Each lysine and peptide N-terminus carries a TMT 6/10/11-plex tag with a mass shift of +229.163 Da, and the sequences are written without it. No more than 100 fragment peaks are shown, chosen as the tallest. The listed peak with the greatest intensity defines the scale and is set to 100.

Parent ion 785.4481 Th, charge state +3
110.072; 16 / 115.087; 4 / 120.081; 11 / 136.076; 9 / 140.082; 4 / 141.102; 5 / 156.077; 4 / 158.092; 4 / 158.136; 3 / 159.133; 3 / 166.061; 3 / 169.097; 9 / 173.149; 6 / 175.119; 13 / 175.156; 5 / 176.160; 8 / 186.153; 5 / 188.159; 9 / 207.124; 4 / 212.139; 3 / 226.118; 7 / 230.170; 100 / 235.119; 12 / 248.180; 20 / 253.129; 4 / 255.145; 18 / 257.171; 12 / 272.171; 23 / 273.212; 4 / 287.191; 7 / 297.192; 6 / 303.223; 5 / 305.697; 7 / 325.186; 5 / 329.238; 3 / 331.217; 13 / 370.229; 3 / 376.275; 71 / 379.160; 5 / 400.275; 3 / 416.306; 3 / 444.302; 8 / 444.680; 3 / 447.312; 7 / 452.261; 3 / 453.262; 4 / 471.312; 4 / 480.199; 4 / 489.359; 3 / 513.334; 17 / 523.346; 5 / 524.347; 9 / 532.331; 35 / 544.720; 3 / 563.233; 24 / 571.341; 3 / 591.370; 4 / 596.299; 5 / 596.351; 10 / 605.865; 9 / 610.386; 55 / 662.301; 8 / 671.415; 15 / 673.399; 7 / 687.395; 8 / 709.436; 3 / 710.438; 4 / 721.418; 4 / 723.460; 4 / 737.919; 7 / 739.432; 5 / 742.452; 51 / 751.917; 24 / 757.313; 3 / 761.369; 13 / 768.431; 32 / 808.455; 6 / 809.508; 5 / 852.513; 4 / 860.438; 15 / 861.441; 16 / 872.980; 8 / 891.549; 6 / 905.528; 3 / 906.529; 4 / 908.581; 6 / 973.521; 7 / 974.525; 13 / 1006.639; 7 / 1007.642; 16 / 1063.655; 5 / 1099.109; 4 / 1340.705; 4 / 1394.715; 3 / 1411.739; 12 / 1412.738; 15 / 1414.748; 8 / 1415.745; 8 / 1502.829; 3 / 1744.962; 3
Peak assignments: 376.275 is y1 +K | 513.334 is y2 +H | 257.171 is y2^2+ | 610.386 is y3 +P | 305.697 is y3^2+ | 739.432 is y4 +E | 852.513 is y5 +L | 331.217 is b1 +T | 444.302 is b2 +I | 591.370 is b3 +F | 1063.655 is b5 +KD | 532.331 is b5^2+ | 605.865 is b6^2+ +F | 687.395 is b7^2+ +Y | 1502.829 is b8 +E | 751.917 is b8^2+ | 808.455 is b9^2+ +L | 1744.962 is b10 +E | 872.980 is b10^2+ | 721.418 is y4-18 | 303.223 is a1 | 416.306 is a2 | 110.072 is imm(H) | 120.081 is imm(F) | 136.076 is imm(Y) | 230.170 is cleaved tag
Leading candidate: TIFKDFYELEPHK (high, 99%)
Calculated monoisotopic mass: 2353.3291 Da; Error: -2.8 ppm; Precursor neutral mass: 2353.322 Da

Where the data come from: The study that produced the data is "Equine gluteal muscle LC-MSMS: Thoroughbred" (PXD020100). Sample species: Equus caballus. Recorded for this sample: strain: Thoroughbred; material: gluteus medius muscle; mixed groups: 5 RER-susceptible and 5 control horses in one TMT11 multiplex. Proteins were cut into peptides with trypsin. The instrument in this experiment was Q Exactive HF.